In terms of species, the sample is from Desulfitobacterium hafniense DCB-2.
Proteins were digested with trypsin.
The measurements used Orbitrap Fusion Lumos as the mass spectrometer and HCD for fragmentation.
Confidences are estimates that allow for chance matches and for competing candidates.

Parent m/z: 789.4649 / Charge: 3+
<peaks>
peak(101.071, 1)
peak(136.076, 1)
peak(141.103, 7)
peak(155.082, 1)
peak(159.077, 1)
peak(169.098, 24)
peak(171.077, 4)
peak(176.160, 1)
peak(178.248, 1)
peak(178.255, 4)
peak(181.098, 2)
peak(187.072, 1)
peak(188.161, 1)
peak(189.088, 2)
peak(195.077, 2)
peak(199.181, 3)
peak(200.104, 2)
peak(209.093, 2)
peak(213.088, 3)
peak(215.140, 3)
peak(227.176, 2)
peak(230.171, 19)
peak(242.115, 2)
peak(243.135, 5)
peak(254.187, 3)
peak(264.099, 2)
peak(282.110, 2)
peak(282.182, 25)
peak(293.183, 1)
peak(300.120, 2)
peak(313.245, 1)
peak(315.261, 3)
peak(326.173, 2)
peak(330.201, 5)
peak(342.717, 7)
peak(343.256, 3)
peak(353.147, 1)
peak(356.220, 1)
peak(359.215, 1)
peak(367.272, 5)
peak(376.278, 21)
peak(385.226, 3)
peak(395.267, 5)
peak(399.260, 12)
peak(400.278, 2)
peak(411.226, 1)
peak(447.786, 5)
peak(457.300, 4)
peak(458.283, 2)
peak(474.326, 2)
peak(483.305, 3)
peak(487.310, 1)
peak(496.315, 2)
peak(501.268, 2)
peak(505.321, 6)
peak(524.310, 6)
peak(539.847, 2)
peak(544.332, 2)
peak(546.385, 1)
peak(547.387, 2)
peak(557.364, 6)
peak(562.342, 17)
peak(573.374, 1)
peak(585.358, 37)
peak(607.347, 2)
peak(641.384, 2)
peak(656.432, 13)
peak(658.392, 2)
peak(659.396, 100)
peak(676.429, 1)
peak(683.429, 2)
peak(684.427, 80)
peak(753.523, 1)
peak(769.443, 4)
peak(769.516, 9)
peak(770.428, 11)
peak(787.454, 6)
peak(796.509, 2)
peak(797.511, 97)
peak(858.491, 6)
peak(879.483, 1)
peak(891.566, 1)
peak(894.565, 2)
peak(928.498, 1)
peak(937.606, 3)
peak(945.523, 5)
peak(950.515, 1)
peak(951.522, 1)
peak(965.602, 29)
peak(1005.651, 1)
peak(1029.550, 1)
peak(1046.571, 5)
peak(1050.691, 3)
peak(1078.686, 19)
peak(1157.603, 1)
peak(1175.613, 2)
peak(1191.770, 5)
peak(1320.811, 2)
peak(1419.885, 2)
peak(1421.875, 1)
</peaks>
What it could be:
  [TMT6plex]-IGGQVIPALLETSAQPGEK[TMT6plex] (99%)
Chemical formula: C100[13C]8H182N24[15N]2O32 | Precursor mass error: +4.5 ppm | Explained intensity: 86% | Bonds covered: 18 of 18 | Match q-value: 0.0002 | Protein match: Uncharacterized protein (Dhaf_3035, B8FZZ7) | Protein positions: 41-59 | Organism: Desulfitobacterium hafniense | Measured neutral mass: 2365.373 Da | Residues the ladder does not order: none
Peak assignments: 101.07 = imm. Q, 141.10 = int. PA-CO, 155.08 = int. PG, 159.08 = int. SA, 169.10 = int. PA, 171.08 = int. TS-H2O, 187.07 = int. GE, 189.09 = int. TS, 199.18 = int. LL-CO, 200.10 = int. AQ, 215.14 = int. LE-CO, 227.18 = int. LL, 230.17 = cleaved tag, 243.14 = int. LE, 282.18 = int. IPA, 315.26 = a1, 330.20 = y4++, 343.26 = b1, 356.22 = int. LLE, 376.28 = y1, 385.23 = y5-H2O++, 395.27 = int. IPAL, 400.28 = b2, 457.30 = b3, 487.31 = y2-H2O, 505.32 = y2, 524.31 = int. PALLE, 544.33 = y3-H2O, 557.36 = a4, 562.34 = y3, 585.36 = b4, 641.38 = y4-H2O, 656.43 = a5, 659.40 = y4, 684.43 = b5, 769.44 = y5-H2O, 769.52 = a6, 770.43 = y5-NH3, 787.45 = y5, 797.51 = b6, 858.49 = y6, 894.57 = b7, 928.50 = y7-NH3, 937.61 = a8, 945.52 = y7, 965.60 = b8, 1029.55 = y8-NH3, 1046.57 = y8, 1050.69 = a9, 1078.69 = b9, 1157.60 = y9-H2O, 1175.61 = y9, 1191.77 = b10, 1320.81 = b11, 1421.88 = b12